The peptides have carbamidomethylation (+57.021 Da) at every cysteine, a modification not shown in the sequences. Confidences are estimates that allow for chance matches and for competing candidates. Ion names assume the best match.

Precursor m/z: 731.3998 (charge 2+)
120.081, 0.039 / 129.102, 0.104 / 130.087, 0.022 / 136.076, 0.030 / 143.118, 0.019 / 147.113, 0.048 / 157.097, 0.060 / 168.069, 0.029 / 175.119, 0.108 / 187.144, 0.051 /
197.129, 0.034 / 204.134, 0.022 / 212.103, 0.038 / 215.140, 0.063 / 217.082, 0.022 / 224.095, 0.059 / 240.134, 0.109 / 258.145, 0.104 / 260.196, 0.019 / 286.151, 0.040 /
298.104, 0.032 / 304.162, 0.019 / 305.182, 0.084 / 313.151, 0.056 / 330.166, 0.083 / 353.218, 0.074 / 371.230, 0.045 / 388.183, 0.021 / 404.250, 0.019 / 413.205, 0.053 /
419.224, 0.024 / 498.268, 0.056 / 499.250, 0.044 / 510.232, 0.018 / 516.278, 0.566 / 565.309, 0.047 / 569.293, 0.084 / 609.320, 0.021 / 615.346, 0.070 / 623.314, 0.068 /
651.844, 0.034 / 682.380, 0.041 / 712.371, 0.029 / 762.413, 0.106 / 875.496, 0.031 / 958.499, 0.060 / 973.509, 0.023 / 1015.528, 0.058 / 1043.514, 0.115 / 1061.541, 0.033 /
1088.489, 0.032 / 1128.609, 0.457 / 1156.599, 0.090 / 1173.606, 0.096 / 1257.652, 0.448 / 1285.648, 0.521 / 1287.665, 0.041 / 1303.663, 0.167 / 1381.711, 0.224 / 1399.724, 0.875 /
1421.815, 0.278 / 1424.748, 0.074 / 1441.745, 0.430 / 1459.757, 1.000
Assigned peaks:
mz,ion
147.113,y(1)
204.134,y(2)
305.182,y(3)
419.224,y(4)
516.278,y(5)
615.346,y(6)
762.413,y(7)
875.496,y(8)
157.097,b(1)
258.145,b(2)
371.230,b(3)
130.087,y(1)-NH3
498.268,y(5)-H2O
499.250,y(5)-NH3
240.134,b(2)-H2O
353.218,b(3)-H2O
569.293,b(5)-H2O
682.380,b(6)-H2O
129.102,a(1)
313.151,int. PNT
330.166,int. TLD
120.081,immonium F
Proposed sequence: [+43.0058]-LTLDTIFVPNTGK
Probability correct: 90%
Elemental formula: C66H108N16O21; Intensity explained: 24%; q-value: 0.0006; Source protein: Non-selective voltage-gated ion channel VDAC3 (Vdac3, Q60931); Residues the ladder does not order: D4-T5

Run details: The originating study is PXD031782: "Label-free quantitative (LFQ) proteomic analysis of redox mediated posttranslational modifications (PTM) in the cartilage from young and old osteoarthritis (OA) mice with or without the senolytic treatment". Material from Mus musculus was analysed. Sample details: strain: C57BL/6; material: knee joint cartilage; health: osteoarthritis (anterior cruciate ligament transection). Protease: trypsin. The mass spectrometer was Q Exactive HF.